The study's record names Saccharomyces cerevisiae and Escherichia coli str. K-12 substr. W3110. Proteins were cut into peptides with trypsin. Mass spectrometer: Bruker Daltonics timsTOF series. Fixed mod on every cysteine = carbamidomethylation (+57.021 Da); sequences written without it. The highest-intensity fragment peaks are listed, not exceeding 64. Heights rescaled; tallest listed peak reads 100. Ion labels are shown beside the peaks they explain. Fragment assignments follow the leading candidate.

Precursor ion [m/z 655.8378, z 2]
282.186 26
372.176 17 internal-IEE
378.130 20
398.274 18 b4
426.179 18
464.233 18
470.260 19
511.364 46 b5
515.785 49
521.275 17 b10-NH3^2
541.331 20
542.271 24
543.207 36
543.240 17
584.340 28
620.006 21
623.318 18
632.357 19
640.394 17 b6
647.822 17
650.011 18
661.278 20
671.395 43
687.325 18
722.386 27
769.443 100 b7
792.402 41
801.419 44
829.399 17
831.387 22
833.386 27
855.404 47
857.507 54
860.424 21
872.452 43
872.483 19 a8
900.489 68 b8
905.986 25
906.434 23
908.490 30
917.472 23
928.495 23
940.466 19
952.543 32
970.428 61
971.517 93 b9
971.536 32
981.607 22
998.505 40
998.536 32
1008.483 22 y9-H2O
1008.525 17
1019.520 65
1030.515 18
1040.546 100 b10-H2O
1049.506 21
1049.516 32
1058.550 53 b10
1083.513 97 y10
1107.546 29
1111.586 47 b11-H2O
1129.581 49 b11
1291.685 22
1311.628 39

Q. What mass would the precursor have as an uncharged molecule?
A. The expression (m/z − 1.00728) × 2 evaluates to 1309.661 Da.

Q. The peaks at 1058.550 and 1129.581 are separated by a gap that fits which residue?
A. Observed 71.031, residue mass 71.037, matched to alanine (A).

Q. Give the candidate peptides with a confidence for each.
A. VKGLIEEMASAY (confidence 99%)

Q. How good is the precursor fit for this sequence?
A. m/z calculated: 655.8367. Resulting error: +1.7 ppm.

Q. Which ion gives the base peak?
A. Assignment for m/z 1040.546: b10-H2O, i.e. the first 10 residues (VKGLIEEMAS), charge 1+ after loss of water.

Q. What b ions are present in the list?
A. b4, b5, b6, b7, b8, b9, b10 and b11.

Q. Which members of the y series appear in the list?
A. y10.